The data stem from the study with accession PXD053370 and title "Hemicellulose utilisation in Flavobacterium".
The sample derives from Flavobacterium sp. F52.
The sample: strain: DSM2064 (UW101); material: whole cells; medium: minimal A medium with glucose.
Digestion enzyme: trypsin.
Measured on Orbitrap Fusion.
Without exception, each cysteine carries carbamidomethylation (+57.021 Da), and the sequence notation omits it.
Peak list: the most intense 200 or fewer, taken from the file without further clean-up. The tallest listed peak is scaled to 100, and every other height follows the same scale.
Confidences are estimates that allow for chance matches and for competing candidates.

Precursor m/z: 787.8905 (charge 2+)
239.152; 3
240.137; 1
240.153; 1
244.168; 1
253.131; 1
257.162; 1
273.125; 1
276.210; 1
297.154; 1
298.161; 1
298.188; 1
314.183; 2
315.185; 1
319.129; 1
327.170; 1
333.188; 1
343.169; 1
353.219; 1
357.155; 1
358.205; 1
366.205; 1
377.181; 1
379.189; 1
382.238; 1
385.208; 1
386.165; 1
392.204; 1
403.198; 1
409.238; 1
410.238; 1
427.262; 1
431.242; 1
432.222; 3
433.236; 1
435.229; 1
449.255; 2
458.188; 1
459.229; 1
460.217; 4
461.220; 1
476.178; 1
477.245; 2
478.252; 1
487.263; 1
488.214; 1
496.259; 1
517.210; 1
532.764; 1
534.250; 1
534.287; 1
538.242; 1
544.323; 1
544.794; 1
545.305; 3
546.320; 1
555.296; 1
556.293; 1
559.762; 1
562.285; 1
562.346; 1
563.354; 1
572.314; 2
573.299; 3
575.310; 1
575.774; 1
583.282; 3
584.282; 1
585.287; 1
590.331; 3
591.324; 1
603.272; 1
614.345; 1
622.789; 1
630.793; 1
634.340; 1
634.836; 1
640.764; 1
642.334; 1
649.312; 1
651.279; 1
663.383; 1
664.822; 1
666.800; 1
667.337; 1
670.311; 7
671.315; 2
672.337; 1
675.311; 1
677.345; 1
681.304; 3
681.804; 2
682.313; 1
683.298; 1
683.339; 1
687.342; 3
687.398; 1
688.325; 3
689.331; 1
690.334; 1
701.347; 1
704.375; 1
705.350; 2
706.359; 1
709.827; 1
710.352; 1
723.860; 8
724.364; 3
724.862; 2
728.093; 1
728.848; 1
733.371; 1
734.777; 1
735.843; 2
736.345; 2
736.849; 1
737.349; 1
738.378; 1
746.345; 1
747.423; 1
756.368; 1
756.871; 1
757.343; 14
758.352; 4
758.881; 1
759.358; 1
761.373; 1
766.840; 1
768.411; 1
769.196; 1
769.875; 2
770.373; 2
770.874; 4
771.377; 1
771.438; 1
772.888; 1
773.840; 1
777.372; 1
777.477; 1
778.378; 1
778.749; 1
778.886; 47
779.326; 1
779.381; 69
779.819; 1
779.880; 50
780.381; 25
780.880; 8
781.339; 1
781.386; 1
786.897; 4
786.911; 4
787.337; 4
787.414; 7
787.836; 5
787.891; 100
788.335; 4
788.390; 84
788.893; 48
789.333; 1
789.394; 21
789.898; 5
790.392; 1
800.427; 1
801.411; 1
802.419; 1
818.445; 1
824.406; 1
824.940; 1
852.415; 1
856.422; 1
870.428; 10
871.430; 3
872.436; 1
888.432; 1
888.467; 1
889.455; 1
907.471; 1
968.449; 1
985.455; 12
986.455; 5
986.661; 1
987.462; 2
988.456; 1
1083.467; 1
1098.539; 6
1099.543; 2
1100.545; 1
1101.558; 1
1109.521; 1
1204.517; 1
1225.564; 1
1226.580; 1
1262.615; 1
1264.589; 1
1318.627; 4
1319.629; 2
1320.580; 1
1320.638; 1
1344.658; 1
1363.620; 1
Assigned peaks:
mz,ion
333.188,y_3
496.259,y_4
583.282,y_5
670.311,y_6
757.343,y_7
870.428,y_8
985.455,y_9
1098.539,y_10
1318.627,y_12
723.860,y_13²⁺
257.162,b_2
314.183,b_3
477.245,b_4
590.331,b_5
705.350,b_6
818.445,b_7
672.337,b_12²⁺
852.415,y_8-H2O
968.449,y_9-NH3
622.789,y_11-NH3²⁺
239.152,b_2-H2O
240.137,b_2-NH3
297.154,b_3-NH3
459.229,b_4-H2O
460.217,b_4-NH3
572.314,b_5-H2O
573.299,b_5-NH3
687.342,b_6-H2O
688.325,b_6-NH3
800.427,b_7-H2O
801.411,b_7-NH3
888.432,b_8-NH3
1225.564,b_11-NH3
778.886,parent-H2O²⁺
779.381,parent-NH3²⁺
787.891,parent²⁺
240.153,b_2-H2O iso1
315.185,b_3 iso1
461.220,b_4-NH3 iso1
478.252,b_4 iso1
584.282,y_5 iso1
585.287,y_5 iso2
671.315,y_6 iso1
689.331,b_6-NH3 iso1
690.334,b_6-NH3 iso2
706.359,b_6 iso1
724.364,y_13²⁺ iso1
724.862,y_13²⁺ iso2
758.352,y_7 iso1
759.358,y_7 iso2
779.880,parent-NH3²⁺ iso1
780.381,parent-NH3²⁺ iso2
780.880,parent-NH3²⁺ iso3
788.390,parent²⁺ iso1
788.893,parent²⁺ iso2
789.394,parent²⁺ iso3
802.419,b_7-NH3 iso1
871.430,y_8 iso1
872.436,y_8 iso2
986.455,y_9 iso1
987.462,y_9 iso2
1099.543,y_10 iso1
1100.545,y_10 iso2
1319.629,y_12 iso1
1320.638,y_12 iso2
Possible peptides:
1) QKGYLDLSSSYTGR - firm
Chemical formula: C68H107N19O24 | Calculated mass: 1573.7736 Da | Precursor mass error: -4.6 ppm | Matched intensity: 83% | Backbone bonds with an ion: 12 of 13 | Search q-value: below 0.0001 | Measured neutral mass: 1573.766 Da | Order not shown by the fragments: G13-R14